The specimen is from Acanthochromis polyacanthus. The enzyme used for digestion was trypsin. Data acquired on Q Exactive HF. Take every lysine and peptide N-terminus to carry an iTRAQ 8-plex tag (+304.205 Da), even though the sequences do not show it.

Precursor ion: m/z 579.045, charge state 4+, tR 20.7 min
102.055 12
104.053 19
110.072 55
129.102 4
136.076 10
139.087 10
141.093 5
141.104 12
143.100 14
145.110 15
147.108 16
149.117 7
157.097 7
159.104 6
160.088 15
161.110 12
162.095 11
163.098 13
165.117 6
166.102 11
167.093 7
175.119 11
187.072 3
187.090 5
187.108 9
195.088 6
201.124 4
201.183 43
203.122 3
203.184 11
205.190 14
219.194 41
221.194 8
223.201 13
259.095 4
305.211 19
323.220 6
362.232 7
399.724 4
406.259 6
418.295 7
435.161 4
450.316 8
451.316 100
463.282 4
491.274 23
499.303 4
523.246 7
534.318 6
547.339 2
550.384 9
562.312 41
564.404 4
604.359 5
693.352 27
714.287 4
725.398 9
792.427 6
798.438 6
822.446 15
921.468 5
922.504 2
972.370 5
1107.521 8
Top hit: GEAMVEEGHFAGEDVK
Assignment confidence: confident, 99%
Mods: only the fixed ones
Formula: C86[13C]14H157N25[15N]2O33S
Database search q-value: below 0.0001
Taxon: Acanthochromis polyacanthus
Stretches of unproven order: E7-G8, H9-F10, A11-D14
Peak assignments: 102.055 -> imm. E, 104.053 -> imm. M, 110.072 -> imm. H, 305.211 -> tag ion, 362.232 -> b1, 451.316 -> y1, 463.282 -> a2, 491.274 -> b2, 534.318 -> a3, 550.384 -> y2, 562.312 -> b3, 693.352 -> b4, 792.427 -> b5, 921.468 -> b6, 922.504 -> y6, 1107.521 -> b8